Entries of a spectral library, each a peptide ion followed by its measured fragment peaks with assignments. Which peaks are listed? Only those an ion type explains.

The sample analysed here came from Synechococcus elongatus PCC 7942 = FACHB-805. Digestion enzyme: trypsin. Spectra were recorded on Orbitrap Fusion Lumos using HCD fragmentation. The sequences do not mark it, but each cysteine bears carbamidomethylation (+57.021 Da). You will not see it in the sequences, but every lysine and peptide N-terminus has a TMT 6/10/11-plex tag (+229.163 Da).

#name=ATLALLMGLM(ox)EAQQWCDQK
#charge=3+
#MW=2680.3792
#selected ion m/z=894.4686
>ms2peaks
- 699.46   10000 [b5]
- 812.54   8965 [b6]
- 779.39   6128 [y4]
- 1000.61   5918 [b8]
- 586.38   5503 [b4]
- 965.47   5322 [y5]
- 504.33   4434 [y2]
- 376.28   3401 [y1]
- 943.59   3323 [b7]
- 619.36   3284 [y3]
- 277.09   2771 [int M(ox)E]
- 230.17   2307 [cleaved tag]
- 1093.53   2073 [y6]
- 1113.69   1764 [b9]
- 515.34   1635 [b3]
- 159.09   1320 [imm. W]
- 1221.59   1284 [y7]
- 348.12   1256 [int M(ox)EA]
- 302.15   1246 [int LMG]
- 1076.50   1093 [y6-NH3]
- 487.31   1016 [y2-NH3]
- 318.15   963 [int GLM(ox)]
- 402.26   884 [b2]
- 1204.56   864 [y7-NH3]
- 1292.62   842 [y8]
- 1421.67   666 [y9]
- 671.47   661 [a5]
- 257.12   652 [int QQ]
- 189.07   604 [int MG]
- 447.19   591 [int GLM(ox)E]
- 259.07   562 [int M(ox)E-H2O]
- 249.09   558 [int M(ox)E-CO]
- 171.11   555 [int GL]
- 200.10   547 [int AQ]
- 390.17   524 [int LM(ox)E]
- 449.19   521 [int MGLM(ox)]
- 538.26   491 [y6-H2O²⁺]
- 301.21   484 [b1]
- 1085.69   439 [a9]
- 784.55   417 [a6]
- 328.16   403 [int AQQ]
- 476.18   378 [int M(ox)EAQ]
- 133.04   377 [imm. C(cam)]
- 261.13   376 [int LM(ox)]
- 143.12   374 [int GL-CO]
Confidence in the match: 0.99

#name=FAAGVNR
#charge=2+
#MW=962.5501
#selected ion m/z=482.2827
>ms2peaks
- 230.17   10000 [cleaved tag]
- 576.33   6818 [b4]
- 175.12   6223 [y1]
- 272.14   2664 [y2-NH3]
- 587.32   2605 [y6]
- 377.24   2035 [b1]
- 675.40   2024 [b5]
- 448.28   1961 [b2]
- 519.31   1804 [b3]
- 158.09   1684 [y1-NH3]
- 112.09   1532 [imm. R-NH3]
- 647.41   1527 [a5]
- 349.24   1269 [a1]
- 473.77   1251 [parent-NH3²⁺]
- 516.29   1124 [y5]
- 420.28   604 [a2]
- 445.25   578 [y4]
- 499.26   454 [y5-NH3]
- 120.08   454 [imm. F]
- 289.16   435 [y2]
- 428.23   389 [y4-NH3]
Confidence in the match: 0.99

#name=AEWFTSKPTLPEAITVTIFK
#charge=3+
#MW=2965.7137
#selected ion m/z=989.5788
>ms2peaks
- 230.17   10000 [cleaved tag]
- 810.46   8386 [b10²⁺]
- 1347.81   6310 [y10]
- 654.87   6203 [b7²⁺]
- 523.34   5914 [y2]
- 753.92   5674 [b9²⁺]
- 737.48   4959 [y4]
- 937.59   4796 [y6]
- 959.03   4197 [b13²⁺]
- 430.25   4027 [b2]
- 376.28   3816 [y1]
- 923.51   3420 [b12²⁺]
- 301.21   3192 [b1]
- 636.43   2870 [y3]
- 836.54   2258 [y5]
- 298.14   2248 [int PEA]
- 1658.99   2074 [y13]
- 1015.57   1843 [b14²⁺]
- 616.33   1703 [b3]
- 1066.10   1702 [b15²⁺]
- 273.21   1687 [a1]
- 1050.68   1531 [y7]
- 1308.74   1454 [b7]
- 983.91   1332 [parent-NH3³⁺]
- 1121.71   1284 [y8]
- 763.39   1266 [b4]
- 227.10   1231 [int PE]
- 801.46   1167 [b10-H2O²⁺]
- 1619.92   1148 [b10]
- 1057.09   1081 [b15-H2O²⁺]
- 411.22   1077 [int LPEA]
- 864.45   928 [b5]
- 744.92   893 [b9-H2O²⁺]
- 1157.15   880 [b17-H2O²⁺]
- 1008.63   804 [y14²⁺]
- 1269.24   764 [y18²⁺]
- 1166.15   755 [b17²⁺]
- 402.26   754 [a2]
- 1107.12   698 [b16-NH3²⁺]
- 983.57   654 [parent-H2O³⁺]
- 1250.75   594 [y9]
- 1115.63   594 [b16²⁺]
- 1506.83   593 [b9]
Confidence in the match: 0.99

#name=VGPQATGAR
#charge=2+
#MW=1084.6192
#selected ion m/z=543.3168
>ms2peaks
- 230.17   10000 [cleaved tag]
- 757.39   8264 [y8]
- 175.12   5238 [y1]
- 301.24   4283 [a1]
- 329.24   4140 [b1]
- 386.26   3309 [b2]
- 158.09   2464 [y1-NH3]
- 611.37   2255 [b4]
- 682.41   2164 [b5]
- 840.48   2055 [b7]
- 286.15   1863 [y3-NH3]
- 700.37   1774 [y7]
- 229.13   1306 [y2-NH3]
- 783.46   1300 [b6]
- 654.41   1115 [a5]
- 112.09   948 [imm. R-NH3]
- 475.26   942 [y5]
- 583.38   907 [a4]
- 387.20   866 [y4-NH3]
- 303.18   858 [y3]
- 740.37   836 [y8-NH3]
- 404.23   809 [y4]
- 354.18   770 [int GPQA]
- 534.80   604 [parent-NH3²⁺]
- 534.31   545 [parent-H2O²⁺]
Confidence in the match: 0.99